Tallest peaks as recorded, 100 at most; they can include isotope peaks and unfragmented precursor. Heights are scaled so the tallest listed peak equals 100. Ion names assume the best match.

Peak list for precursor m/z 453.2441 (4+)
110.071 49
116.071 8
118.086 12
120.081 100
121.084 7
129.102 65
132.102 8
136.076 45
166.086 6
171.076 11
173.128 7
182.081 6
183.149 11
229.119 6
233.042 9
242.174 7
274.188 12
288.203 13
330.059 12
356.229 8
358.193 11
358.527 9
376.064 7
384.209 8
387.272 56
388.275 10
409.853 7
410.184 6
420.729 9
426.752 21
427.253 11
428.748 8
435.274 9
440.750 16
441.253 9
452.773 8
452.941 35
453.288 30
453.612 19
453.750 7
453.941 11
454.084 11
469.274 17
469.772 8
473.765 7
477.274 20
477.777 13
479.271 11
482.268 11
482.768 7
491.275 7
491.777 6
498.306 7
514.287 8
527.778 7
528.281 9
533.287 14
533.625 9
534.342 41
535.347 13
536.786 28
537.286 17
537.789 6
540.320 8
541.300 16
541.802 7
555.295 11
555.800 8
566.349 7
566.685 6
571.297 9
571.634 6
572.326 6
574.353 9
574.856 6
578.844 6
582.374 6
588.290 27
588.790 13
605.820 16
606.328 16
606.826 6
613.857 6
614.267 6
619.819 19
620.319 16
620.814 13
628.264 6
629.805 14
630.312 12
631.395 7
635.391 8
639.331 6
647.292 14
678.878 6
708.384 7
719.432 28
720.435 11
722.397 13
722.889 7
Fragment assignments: y1 118.086; y2 274.188; y3 387.272; y4 534.342; y5 635.391; b6 582.374; b7 719.432; b8²⁺ 428.748; b9²⁺ 479.271; b10²⁺ 536.786; b10³⁺ 358.193; b11²⁺ 588.290; b10-H2O²⁺ 527.778; b10-NH3²⁺ 528.281; b12-H2O²⁺ 629.805; immonium H 110.071; immonium F 120.081; immonium F iso1 121.084; b10³⁺ iso1 358.527; y3 iso1 388.275; y4 iso1 535.347; b10²⁺ iso1 537.286; b10²⁺ iso2 537.789; b11²⁺ iso1 588.790; b12-H2O²⁺ iso1 630.312; b7 iso1 720.435
Best hit: LARAVAHHTDCTFIRV (confidence 99%)
Mods: none
Formula: C79H128N26O21S
Monoisotopic mass: 1808.9468 Da
Precursor error: +0.3 ppm
Matched intensity: 38%
Cleavages seen: 10 of 15
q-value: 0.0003
Protein's organism: Homo sapiens
Measured neutral mass: 1808.947 Da
Residues the ladder does not order: L1-A6

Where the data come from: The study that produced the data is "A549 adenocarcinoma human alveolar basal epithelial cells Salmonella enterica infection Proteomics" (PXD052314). Species in the dataset: Escherichia coli and Homo sapiens. Digestion enzyme: none used. Instrument: Orbitrap Exploris 480; fragmentation: HCD.